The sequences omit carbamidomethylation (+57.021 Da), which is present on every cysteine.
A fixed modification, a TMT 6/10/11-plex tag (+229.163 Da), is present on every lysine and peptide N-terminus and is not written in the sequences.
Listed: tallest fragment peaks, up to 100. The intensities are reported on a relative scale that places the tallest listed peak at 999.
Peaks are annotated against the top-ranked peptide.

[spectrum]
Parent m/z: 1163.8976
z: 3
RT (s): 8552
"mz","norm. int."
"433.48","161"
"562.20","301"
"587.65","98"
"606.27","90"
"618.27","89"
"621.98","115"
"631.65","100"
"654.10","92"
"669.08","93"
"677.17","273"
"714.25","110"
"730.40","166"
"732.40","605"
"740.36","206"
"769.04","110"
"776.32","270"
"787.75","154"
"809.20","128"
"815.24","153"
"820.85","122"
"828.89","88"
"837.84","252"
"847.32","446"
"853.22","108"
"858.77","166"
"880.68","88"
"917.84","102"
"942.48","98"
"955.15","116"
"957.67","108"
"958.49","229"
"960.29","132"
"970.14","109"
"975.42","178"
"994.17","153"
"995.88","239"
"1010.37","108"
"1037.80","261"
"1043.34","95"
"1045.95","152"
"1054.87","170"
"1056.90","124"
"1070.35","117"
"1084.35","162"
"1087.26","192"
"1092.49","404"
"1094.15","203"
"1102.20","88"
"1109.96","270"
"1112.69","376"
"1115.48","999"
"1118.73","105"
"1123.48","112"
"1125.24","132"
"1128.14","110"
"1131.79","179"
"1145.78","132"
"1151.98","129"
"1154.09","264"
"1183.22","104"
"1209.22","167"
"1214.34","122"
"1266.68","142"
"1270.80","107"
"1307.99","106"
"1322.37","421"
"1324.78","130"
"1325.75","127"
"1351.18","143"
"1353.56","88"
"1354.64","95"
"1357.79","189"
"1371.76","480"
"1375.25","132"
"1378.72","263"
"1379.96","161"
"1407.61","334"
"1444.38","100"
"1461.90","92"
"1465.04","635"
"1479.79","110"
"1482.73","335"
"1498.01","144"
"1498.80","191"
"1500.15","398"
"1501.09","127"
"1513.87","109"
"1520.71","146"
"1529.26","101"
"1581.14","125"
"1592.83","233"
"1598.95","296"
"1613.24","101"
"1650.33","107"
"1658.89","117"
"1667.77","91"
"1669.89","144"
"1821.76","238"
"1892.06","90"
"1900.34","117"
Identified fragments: y5 = 562.20, y6 +D = 677.17, y7 +V = 776.32, y8 +A = 847.32, y9 +Q = 975.42, y10 +H = 1112.69, y12 +QM = 1371.76, y15 +AVQ = 1669.89, y19 2+ = 1056.90, y20 2+ +A = 1092.49, y23 2+ +SFD = 1266.68, b5 = 732.40, b7 +PE = 958.49, b11 = 1378.72, b12 +T = 1479.79, b13 +I = 1592.83, b16 +EVA = 1892.06, b22 2+ = 1322.37, b23 2+ +A = 1357.79, b24 2+ +V = 1407.61, b25 2+ +D = 1465.04, b26 2+ +E = 1529.26, y12-H2O = 1353.56, y13-NH3 = 1482.73
ID: TATQTPESFDATIEVAVQQMHQAVDESGNR (prob. 0.99)
Matched intensity: 37%
Bond coverage: 16 of 29
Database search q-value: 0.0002
Protein: Uncharacterized protein (PAPYR_8101, A0ABQ8UH25)
Protein positions: 98-127
Protein's organism: Paratrimastix pyriformis
Neutral mass: 3488.671 Da

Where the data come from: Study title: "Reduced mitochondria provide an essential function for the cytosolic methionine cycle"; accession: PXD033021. Sample: Paratrimastix pyriformis. Experimental condition: material: cells; tmt channels: differential centrifugation subcellular fractions (LOPIT). Enzyme used for proteolysis: trypsin. Instrument: Orbitrap Fusion; fragmentation: CID. Fragment masses are of low resolution, good to about 0.5 m/z.